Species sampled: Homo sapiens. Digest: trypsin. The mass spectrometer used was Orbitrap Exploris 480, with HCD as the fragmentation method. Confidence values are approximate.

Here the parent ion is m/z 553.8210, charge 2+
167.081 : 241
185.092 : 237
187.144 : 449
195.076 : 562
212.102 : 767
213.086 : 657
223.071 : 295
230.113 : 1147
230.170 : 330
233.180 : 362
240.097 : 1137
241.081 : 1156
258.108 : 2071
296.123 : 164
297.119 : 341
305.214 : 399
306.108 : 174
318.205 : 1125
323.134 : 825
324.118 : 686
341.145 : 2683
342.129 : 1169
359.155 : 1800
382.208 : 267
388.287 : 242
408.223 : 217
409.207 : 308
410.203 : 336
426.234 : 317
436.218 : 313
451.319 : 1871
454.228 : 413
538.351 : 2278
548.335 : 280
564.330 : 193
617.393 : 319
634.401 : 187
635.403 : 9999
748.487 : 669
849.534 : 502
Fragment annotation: y1+ +K[TMTpro] (451.319), y2+ +S (538.351), y3+ +P (635.403), y4+ +L (748.487), y5+ +T (849.534), b2+ +QE (258.108), b3+ +T (359.155), y3-H2O+ (617.393), b2-H2O+ (240.097), b2-NH3+ (241.081), b3-H2O+ (341.145), b3-NH3+ (342.129), b4-H2O+ (454.228), a2+ (230.113), PS-H2O internal (167.081), PS internal (185.092), intact tag (305.214)
Proposed sequence: QETLPSK[TMTpro] (high, 99%)
Mods: a TMTpro tag on K7
Elemental formula: C42[13C]7H84N10[15N]2O16
Explained intensity: 75%
Organism: Homo sapiens
Precursor neutral mass: 1105.627 Da
Order taken from the database: Q1-E2